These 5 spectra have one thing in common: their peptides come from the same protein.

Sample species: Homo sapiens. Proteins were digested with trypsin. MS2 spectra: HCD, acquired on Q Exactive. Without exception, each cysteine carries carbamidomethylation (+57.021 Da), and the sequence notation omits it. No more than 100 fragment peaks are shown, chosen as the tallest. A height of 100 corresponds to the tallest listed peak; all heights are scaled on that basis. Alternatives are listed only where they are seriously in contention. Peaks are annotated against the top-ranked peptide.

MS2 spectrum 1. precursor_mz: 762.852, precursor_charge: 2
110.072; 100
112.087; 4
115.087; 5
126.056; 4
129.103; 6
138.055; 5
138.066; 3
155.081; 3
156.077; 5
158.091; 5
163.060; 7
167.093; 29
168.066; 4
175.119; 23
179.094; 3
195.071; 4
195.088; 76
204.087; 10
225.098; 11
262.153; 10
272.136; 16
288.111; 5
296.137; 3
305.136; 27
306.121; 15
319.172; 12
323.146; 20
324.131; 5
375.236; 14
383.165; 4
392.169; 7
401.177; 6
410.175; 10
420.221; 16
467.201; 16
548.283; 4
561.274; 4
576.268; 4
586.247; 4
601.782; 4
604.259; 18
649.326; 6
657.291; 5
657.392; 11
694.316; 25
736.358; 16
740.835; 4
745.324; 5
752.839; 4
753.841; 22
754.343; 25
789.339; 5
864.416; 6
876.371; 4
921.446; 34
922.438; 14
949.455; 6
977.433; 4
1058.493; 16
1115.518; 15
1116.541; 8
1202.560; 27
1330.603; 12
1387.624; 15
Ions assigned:
175.119 y1
262.153 y2
319.172 y3
420.221 y4
548.283 y5
649.326 y6
736.358 y7
864.416 y8
921.446 y9
1058.493 y10
1115.518 y11
1202.560 y12
601.782 y12^2+
1330.603 y13
1387.624 y14
694.316 y14^2+
195.088 b2
323.146 b3
410.175 b4
467.201 b5
604.259 b6
789.339 b8
876.371 b9
158.091 y1-NH3
657.291 y13-NH3^2+
305.136 b3-H2O
306.121 b3-NH3
392.169 b4-H2O
586.247 b6-H2O
167.093 a2
576.268 a6
753.841 precursor-H2O^2+
754.343 precursor-NH3^2+
110.072 immonium H
112.087 immonium R-NH3
Ranking:
#1 HGQSGHGQSTQTGSR (high, 99%)

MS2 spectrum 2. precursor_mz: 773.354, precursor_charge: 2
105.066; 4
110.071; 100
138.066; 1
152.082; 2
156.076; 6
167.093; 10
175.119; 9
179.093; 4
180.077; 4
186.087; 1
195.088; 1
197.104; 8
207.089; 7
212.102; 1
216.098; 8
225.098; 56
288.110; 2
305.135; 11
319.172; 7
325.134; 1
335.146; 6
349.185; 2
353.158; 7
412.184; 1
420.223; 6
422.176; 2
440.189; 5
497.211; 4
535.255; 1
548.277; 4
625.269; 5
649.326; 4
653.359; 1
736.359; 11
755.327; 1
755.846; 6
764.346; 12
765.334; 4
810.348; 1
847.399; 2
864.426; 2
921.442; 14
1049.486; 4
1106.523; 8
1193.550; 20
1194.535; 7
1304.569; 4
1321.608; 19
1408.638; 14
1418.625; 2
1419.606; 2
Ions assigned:
175.119 y1
319.172 y3
420.223 y4
548.277 y5
649.326 y6
736.359 y7
864.426 y8
921.442 y9
1049.486 y10
1106.523 y11
1193.550 y12
1321.608 y13
1408.638 y14
225.098 b2
353.158 b3
440.189 b4
497.211 b5
625.269 b6
810.348 b8
847.399 y8-NH3
207.089 b2-H2O
335.146 b3-H2O
422.176 b4-H2O
197.104 a2
764.346 precursor-H2O^2+
186.087 int. GQ
216.098 int. SQ
110.071 immonium H
Ranking:
#1 HSQSGQGQSTQTGSR (high, 99%)

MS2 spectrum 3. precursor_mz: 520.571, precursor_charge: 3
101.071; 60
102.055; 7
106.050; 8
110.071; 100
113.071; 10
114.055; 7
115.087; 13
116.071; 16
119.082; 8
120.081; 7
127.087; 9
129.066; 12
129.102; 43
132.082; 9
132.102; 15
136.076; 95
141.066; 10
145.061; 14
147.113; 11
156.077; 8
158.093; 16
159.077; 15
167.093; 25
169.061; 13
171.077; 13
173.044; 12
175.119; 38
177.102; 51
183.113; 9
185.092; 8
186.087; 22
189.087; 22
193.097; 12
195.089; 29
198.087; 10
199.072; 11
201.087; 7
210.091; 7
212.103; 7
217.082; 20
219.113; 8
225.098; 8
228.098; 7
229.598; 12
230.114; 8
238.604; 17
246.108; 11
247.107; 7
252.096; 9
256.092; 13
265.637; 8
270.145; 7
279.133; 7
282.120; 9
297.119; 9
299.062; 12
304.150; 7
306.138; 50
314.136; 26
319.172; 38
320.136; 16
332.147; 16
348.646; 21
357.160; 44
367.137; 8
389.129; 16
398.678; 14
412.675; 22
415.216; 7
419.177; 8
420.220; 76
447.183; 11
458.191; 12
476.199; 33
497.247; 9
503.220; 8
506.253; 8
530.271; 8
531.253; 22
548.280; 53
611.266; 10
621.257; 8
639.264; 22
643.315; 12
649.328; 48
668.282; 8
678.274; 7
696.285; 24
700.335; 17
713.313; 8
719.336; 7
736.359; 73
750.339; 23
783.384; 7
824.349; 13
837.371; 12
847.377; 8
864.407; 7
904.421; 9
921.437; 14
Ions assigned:
175.119 y1
319.172 y3
420.220 y4
548.280 y5
649.328 y6
736.359 y7
921.437 y9
195.089 b2
332.147 b3
419.177 b4
210.091 b4^2+
476.199 b5
238.604 b5^2+
639.264 b6
320.136 b6^2+
696.285 b7
348.646 b7^2+
824.349 b8
412.675 b8^2+
158.093 y1-NH3
530.271 y5-H2O
531.253 y5-NH3
265.637 y5-H2O^2+
719.336 y7-NH3
904.421 y9-NH3
314.136 b3-H2O
201.087 b4-H2O^2+
458.191 b5-H2O
229.598 b5-H2O^2+
678.274 b7-H2O
447.183 b9-H2O^2+
167.093 a2
304.150 a3
611.266 a6
141.066 int. TG-H2O
145.061 int. SG
159.077 int. TG
171.077 int. ST-H2O
186.087 int. GQ
189.087 int. ST
212.103 int. TQ-H2O
225.098 int. HS
228.098 int. TGS-H2O
230.114 int. TQ
246.108 int. TGS
282.120 int. GHS
101.071 immonium Q
110.071 immonium H
136.076 immonium Y
Ranking:
#1 HGHSGYGQSTQTGSR (high, 99%)

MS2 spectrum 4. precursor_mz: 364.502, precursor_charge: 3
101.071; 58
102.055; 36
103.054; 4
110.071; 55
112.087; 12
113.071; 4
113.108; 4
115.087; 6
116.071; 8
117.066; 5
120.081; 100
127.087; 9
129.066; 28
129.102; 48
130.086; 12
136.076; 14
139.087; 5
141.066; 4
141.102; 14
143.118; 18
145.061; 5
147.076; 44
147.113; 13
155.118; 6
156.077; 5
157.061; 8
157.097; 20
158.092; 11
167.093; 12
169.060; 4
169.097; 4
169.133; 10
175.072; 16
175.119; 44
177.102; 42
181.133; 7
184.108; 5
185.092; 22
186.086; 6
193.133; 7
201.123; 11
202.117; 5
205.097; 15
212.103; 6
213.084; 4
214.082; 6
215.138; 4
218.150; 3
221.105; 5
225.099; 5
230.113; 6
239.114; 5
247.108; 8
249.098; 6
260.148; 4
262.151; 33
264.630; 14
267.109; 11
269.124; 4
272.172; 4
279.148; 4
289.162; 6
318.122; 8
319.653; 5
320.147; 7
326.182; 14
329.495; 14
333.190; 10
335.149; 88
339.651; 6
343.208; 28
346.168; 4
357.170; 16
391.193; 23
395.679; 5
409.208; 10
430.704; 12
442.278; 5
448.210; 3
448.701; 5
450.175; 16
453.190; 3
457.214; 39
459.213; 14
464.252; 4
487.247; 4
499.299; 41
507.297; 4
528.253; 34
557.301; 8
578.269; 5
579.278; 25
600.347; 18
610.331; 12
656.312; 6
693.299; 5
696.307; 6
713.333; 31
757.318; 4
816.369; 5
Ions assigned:
175.119 y1
262.151 y2
391.193 y3
528.253 y4
264.630 y4^2+
656.312 y5
713.333 y6
357.170 y6^2+
430.704 y7^2+
459.213 y8^2+
175.072 b2
158.092 y1-NH3
319.653 y5-H2O^2+
320.147 y5-NH3^2+
696.307 y6-NH3
157.061 b2-H2O
214.082 b3-H2O
147.076 a2
101.071 immonium Q
102.055 immonium E
110.071 immonium H
112.087 immonium R-NH3
120.081 immonium F
Ranking:
#1 SSGFGQHESR (high, 99%)

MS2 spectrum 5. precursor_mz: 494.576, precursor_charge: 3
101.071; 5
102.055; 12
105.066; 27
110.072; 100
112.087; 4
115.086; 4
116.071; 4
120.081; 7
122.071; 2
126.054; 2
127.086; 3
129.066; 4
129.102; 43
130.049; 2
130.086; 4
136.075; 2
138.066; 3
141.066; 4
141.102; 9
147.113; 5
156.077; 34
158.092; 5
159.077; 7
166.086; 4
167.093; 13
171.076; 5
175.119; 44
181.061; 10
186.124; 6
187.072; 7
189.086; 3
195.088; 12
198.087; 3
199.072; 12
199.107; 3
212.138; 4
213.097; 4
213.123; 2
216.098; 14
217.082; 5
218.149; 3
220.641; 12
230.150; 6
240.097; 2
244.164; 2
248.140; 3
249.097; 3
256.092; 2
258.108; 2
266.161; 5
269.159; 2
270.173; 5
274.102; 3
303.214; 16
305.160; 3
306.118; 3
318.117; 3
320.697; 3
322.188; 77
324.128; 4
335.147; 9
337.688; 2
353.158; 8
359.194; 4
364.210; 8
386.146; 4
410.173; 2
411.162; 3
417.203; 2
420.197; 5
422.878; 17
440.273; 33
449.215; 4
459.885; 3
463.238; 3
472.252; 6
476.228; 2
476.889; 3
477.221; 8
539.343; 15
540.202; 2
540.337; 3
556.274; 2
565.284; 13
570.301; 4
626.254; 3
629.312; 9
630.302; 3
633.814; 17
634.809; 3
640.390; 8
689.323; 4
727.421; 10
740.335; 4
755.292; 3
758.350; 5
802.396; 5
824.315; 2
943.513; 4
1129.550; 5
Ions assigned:
175.119 y1
303.214 y2
440.273 y3
220.641 y3^2+
539.343 y4
270.173 y4^2+
640.390 y5
320.697 y5^2+
727.421 y6
364.210 y6^2+
472.252 y8^2+
1129.550 y10
565.284 y10^2+
633.814 y11^2+
422.878 y11^3+
216.098 b2
353.158 b3
410.173 b4
626.254 b6
755.292 b7
158.092 y1-NH3
556.274 y10-H2O^2+
689.323 y12-NH3^2+
198.087 b2-H2O
199.072 b2-NH3
335.147 b3-H2O
824.315 b8-H2O
159.077 int. GE-CO
167.093 int. HG-CO
171.076 int. ST-H2O
187.072 int. GE
189.086 int. ST
195.088 int. HG
217.082 int. ES
256.092 int. GES-H2O
266.161 int. HK
274.102 int. GES
306.118 int. HGE-H2O
324.128 int. HGE
411.162 int. HGES
101.071 immonium Q
102.055 immonium E
110.072 immonium H
112.087 immonium R-NH3
Ranking:
#1 SQHGESESTVHKR (high, 99%)

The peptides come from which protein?
Filaggrin-2 (FLG2, Q5D862).